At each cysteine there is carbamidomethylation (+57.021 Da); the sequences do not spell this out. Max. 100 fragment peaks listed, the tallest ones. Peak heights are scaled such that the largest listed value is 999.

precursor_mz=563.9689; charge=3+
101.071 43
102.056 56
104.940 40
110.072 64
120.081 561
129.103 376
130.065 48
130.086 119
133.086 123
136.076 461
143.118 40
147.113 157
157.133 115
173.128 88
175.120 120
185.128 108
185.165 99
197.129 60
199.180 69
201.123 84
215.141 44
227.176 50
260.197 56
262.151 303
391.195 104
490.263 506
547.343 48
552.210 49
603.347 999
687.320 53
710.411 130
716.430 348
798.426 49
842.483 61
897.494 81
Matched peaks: {"175.120": "y(1) +R", "262.151": "y(2) +S", "391.195": "y(3) +E", "490.263": "y(4) +V", "603.347": "y(5) +L", "716.430": "y(6) +I", "201.123": "b(2) +LS", "687.320": "b(6)", "173.128": "a(2)", "199.180": "internal LI-CO", "227.176": "internal LI", "102.056": "Imm-E"}
Leading candidate: LSEEDLSSLILVESR [99%]
Mods: none; Theoretical neutral mass: 1688.8832 Da; Mass error: +1.0 ppm; Share of listed intensity explained: 49%; Bonds covered: 8 of 14; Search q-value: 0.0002; Protein: Post-transcriptional regulator MKT1 (MKT1, Q587E3); Protein positions: 236-250; Organism: Trypanosoma brucei

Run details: The sample was prepared from Trypanosoma brucei. Conditions of this sample: material: cells; time: bloodstream form. Proteolysis: trypsin. The experiment used Q Exactive as its mass spectrometer. The software merged each recognised isotope cluster into one peak at charge 1.